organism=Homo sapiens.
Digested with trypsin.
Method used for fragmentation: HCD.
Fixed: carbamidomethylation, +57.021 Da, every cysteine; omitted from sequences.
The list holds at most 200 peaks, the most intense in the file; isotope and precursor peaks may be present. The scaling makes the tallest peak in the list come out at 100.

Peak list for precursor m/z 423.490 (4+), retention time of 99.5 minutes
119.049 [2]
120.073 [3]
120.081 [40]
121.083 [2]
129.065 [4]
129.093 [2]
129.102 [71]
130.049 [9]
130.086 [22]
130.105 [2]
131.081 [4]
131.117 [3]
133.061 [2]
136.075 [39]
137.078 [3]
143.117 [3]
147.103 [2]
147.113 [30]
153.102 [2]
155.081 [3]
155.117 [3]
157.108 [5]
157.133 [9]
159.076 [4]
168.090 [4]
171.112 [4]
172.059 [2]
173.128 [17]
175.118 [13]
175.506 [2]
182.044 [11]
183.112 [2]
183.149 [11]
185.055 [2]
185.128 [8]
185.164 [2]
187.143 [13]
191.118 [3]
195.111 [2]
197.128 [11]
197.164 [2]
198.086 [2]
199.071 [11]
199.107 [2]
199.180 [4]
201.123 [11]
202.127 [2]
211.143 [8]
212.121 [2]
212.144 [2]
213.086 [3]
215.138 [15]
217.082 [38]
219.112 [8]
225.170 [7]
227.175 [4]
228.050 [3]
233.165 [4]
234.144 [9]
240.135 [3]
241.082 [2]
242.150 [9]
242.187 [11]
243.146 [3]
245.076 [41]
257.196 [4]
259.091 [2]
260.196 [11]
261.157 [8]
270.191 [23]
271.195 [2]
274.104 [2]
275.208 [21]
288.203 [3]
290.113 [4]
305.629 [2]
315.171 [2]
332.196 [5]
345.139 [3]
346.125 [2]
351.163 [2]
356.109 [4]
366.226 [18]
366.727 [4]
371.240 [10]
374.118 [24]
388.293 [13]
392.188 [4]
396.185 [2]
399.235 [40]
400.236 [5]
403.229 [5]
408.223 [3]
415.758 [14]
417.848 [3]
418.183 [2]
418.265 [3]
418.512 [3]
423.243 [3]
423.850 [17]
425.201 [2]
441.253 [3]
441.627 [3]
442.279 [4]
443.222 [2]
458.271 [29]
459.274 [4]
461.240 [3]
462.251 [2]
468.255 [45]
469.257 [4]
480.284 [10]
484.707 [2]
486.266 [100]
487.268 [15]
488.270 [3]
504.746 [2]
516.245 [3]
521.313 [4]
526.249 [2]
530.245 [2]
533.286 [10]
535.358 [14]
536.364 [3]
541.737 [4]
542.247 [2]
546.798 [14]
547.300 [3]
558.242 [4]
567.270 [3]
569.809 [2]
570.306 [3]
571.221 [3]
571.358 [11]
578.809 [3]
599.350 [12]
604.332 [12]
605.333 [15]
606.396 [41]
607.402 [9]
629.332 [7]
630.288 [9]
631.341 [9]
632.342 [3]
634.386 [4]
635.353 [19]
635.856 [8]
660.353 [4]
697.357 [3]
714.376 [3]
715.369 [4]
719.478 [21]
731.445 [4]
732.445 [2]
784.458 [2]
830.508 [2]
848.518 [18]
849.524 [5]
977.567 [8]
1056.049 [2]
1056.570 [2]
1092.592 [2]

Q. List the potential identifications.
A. RIESLN[+0.9840]EEIAFLKK, 99%

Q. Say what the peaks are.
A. y1 147.113; y2 275.208; y3 388.293; y4 535.358; y5 606.396; y6 719.478; y7 848.518; y8 977.567; y9 1092.592; y9^2 546.798; b2 270.191; b3 399.235; b4 486.266; b5 599.350; b6 714.376; y1-H2O 129.102; y1-NH3 130.086; y2-H2O 257.196; y7-H2O 830.508; y7-H2O^2 415.758; y8-H2O^2 480.284; b3-H2O^2 191.118; b4-H2O 468.255; b6-NH3 697.357; a3 371.240; a4 458.271; a5 571.358; internal IA-CO 157.133; internal SL-CO 173.128; internal SL-H2O 183.112; internal IA 185.128; internal ES-H2O 199.071; internal SL 201.123; internal ES 217.082; internal AF 219.112; internal FL-CO 233.165; internal EE-H2O 241.082; internal LK 242.187; internal N[+0.9840]E 245.076; internal EE 259.091; internal FL 261.157; internal IAF 332.196; internal N[+0.9840]EE-H2O 356.109; internal N[+0.9840]EE 374.118; internal EIAF 461.240; imm F 120.081; imm F 13C 121.083; y1-H2O 13C 130.105; internal SL 13C 202.127; b2 13C 271.195; b3 13C 400.236; a4 13C 459.274; b4-H2O 13C 469.257; b4 13C 487.268; b4 13C2 488.270; y4 13C 536.364; y9^2 13C 547.300; y5 13C 607.402; y7 13C 849.524

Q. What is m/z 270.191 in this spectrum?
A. m/z 270.191 = b2; the first 2 residues (RI), charge 1+.

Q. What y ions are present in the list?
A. y1, y2, y3, y4, y5, y6, y7, y8 and y9.